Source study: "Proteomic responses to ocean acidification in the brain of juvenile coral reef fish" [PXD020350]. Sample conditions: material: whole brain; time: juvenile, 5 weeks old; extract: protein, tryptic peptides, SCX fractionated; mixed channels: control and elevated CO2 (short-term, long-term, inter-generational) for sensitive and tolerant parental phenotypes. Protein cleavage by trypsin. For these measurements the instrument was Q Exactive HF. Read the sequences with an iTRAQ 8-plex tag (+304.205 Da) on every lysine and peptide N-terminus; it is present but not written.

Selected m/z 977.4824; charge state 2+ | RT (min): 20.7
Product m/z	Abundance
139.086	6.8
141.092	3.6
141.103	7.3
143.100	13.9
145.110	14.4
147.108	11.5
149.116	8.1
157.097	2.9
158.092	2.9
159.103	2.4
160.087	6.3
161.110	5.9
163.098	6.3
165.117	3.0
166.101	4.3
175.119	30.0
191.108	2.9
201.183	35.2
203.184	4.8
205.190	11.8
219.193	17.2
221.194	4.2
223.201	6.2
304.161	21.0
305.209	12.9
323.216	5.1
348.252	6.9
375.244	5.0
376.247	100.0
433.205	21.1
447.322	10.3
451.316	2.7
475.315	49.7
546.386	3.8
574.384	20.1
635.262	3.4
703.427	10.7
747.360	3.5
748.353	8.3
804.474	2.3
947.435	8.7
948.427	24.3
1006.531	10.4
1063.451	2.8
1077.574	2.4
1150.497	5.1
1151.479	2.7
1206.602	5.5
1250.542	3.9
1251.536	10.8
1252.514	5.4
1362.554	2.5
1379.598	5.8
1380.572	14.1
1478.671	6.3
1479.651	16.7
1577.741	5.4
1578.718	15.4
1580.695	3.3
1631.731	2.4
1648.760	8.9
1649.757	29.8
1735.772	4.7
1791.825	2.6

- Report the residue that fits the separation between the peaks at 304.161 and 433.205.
  The residue mass of glutamate (E) is 129.043, which matches the gap of 129.044.

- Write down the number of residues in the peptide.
  Residue count: 15.

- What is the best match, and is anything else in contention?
  AVVETSDAELSN[Deamidated]EER, probability 98%

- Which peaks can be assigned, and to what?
  - y1, 175.119
- y2, 304.161
- y3, 433.205
- y5, 635.262
- y6, 748.353
- y8, 948.427
- y9, 1063.451
- y10, 1150.497
- y11, 1251.536
- y12, 1380.572
- y13, 1479.651
- y14, 1578.718
- b1, 376.247
- b2, 475.315
- b3, 574.384
- b4, 703.427
- b5, 804.474
- b7, 1006.531
- b8, 1077.574
- b9, 1206.602
- y1-NH3, 158.092
- y12-H2O, 1362.554
- a1, 348.252
- a2, 447.322
- a3, 546.386

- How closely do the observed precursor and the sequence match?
  The theoretical m/z is 977.4814, which gives an error of +1.1 ppm.

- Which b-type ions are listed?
  b1, b2, b3, b4, b5, b7, b8 and b9.

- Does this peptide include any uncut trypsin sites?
  Zero missed sites.